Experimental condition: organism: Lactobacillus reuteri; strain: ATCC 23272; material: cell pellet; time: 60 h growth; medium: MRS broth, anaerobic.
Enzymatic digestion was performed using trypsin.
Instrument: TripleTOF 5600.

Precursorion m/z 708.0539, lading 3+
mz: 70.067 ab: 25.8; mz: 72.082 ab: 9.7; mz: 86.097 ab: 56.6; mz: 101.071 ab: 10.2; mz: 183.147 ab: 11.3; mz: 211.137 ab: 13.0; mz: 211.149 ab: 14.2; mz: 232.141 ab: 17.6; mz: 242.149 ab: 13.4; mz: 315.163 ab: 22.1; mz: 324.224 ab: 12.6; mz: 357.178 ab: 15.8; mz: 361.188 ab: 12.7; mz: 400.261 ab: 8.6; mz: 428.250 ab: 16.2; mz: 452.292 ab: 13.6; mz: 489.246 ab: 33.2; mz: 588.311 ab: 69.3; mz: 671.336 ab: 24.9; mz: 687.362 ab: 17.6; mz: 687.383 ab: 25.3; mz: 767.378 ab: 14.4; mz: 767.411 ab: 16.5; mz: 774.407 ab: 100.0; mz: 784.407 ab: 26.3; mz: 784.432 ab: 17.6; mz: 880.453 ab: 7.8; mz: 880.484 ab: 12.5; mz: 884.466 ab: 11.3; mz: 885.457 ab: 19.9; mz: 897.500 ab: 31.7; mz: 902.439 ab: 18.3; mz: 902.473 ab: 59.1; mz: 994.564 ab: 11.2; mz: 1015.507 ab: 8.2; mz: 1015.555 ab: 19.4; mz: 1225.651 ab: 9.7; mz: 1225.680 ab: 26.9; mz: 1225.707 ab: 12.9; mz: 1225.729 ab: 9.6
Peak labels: 232.141 y2 +GR, 361.188 y3 +E, 489.246 y4 +Q, 588.311 y5 +V, 687.383 y6 +V, 774.407 y7 +S, 902.473 y8 +Q, 1015.555 y9 +L, 1225.680 y11 +PL, 315.163 b3 +ISN, 428.250 b4 +I, 671.336 b6 +QD, 784.432 b7 +I, 897.500 b8 +L, 994.564 b9 +P, 884.466 y8-H2O, 885.457 y8-NH3, 767.378 b7-NH3, 880.484 b8-NH3, 400.261 a4, 242.149 internal IQ, 324.224 internal ILP, 357.178 internal IQD, 452.292 internal PLLQ, 70.067 Imm-P, 72.082 Imm-V, 86.097 Imm-L/I, 101.071 Imm-Q
Peptide: ISNIQDILPLLQSVVQEGR (almost certain, 99%)
Chemical formula: C93H160N26O30
Error: -18.6 ppm
Cleavages seen: 14 of 18
Protein match: Chaperonin GroEL (groEL, A5VIE9)
Taxon: Limosilactobacillus reuteri